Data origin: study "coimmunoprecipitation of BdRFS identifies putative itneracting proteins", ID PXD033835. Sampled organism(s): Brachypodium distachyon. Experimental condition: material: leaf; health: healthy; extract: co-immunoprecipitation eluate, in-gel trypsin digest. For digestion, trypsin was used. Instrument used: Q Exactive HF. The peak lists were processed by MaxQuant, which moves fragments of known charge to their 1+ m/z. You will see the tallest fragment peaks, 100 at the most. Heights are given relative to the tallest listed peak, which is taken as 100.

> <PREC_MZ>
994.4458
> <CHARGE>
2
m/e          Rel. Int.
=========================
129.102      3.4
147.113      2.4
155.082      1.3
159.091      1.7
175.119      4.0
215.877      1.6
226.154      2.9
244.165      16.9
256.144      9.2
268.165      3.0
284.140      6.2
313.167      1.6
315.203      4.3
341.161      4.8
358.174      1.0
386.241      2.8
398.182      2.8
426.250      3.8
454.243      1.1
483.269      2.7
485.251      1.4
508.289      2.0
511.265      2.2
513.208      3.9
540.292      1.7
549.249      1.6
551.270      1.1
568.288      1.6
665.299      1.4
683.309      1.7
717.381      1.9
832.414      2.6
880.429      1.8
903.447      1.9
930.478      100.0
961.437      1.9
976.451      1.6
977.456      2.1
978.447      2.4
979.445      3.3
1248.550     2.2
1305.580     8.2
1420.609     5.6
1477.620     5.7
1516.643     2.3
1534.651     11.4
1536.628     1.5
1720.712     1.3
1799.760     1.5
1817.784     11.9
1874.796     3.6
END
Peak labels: 129.102 (y1-H2O), 147.113 (y1), 159.091 (imm W), 226.154 (y2-H2O), 244.165 (y2), 268.165 (b3), 315.203 (y3), 341.161 (internal GPW), 386.241 (y4), 398.182 (internal GPWG), 426.250 (a4), 454.243 (b4), 483.269 (a5), 511.265 (b5), 513.208 (internal PWGGN[Deamidated]), 540.292 (a6), 568.288 (b6), 665.299 (b7-H2O), 683.309 (b7), 717.381 (y7), 832.414 (y8), 961.437 (y9), 1248.550 (y12), 1305.580 (y13), 1420.609 (y14), 1477.620 (y15), 1516.643 (y16-H2O), 1534.651 (y16), 1720.712 (y17), 1799.760 (y18-H2O), 1817.784 (y18), 1874.796 (y19)
Possible peptides:
1. LGPWGGN[Deamidated]GGTEEDTTEAAPK - firm
Modified residues: deamidation on N7
Theoretical neutral mass: 1986.8807 Da
Mass error: -1.8 ppm
Matched intensity: 46%
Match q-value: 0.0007